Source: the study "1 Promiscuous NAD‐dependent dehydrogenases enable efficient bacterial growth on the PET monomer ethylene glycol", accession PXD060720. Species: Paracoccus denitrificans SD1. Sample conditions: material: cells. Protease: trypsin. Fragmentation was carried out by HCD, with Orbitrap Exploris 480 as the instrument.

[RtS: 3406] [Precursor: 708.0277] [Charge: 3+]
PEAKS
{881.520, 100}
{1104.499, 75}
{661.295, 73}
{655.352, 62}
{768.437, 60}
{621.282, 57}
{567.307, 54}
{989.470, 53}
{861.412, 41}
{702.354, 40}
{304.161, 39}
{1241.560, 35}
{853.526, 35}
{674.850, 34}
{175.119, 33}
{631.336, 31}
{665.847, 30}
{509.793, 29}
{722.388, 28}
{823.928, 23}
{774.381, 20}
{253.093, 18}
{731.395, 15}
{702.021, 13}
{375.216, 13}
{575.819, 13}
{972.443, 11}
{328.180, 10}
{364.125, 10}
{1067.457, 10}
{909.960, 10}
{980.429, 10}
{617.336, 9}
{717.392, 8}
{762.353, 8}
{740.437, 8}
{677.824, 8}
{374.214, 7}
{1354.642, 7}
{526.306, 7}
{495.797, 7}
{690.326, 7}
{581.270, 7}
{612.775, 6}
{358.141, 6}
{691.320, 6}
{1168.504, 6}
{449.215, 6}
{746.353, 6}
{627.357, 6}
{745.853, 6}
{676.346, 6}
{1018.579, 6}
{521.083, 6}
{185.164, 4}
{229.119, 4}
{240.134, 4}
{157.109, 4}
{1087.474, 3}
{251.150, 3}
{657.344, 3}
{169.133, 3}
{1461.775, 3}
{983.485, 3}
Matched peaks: y_1 at 175.119; y_2 at 304.161; y_5 at 661.295; y_6 at 774.381; y_7 at 861.412; y_8 at 989.470; y_9 at 1104.499; y_10 at 1241.560; y_10^2 at 621.282; y_11 at 1354.642; y_11^2 at 677.824; y_17^2 at 983.485; b_5 at 526.306; b_6 at 655.352; b_6^2 at 328.180; b_7 at 768.437; b_8 at 881.520; b_9 at 1018.579; b_9^2 at 509.793; b_10^2 at 567.307; b_11^2 at 631.336; b_12^2 at 674.850; b_13 at 1461.775; b_13^2 at 731.395; b_16^2 at 909.960; y_1-H2O at 157.109; y_8-NH3 at 972.443; y_9-NH3 at 1087.474; y_10-NH3^2 at 612.775; b_12-H2O^2 at 665.847; b_13-H2O^2 at 722.388; a_6 at 627.357; a_7 at 740.437; a_8 at 853.526; p-H2O^3 at 702.021; p-NH3^3 at 702.354; int IH at 251.150; int HD at 253.093; int PME at 358.141
Call: RAALNEIIHDQSLPMEER (secure, 99%)
Mods: none
Chemical formula: C89H148N28O30S
Calculated mass: 2121.0637 Da
Explained intensity: 85%
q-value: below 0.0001
Protein: Small ribosomal subunit protein uS14 (rpsN, A1B040)
Position in protein: 24-41
Neutral mass: 2121.061 Da
Stretches of unproven order: A2-N5, P14-E16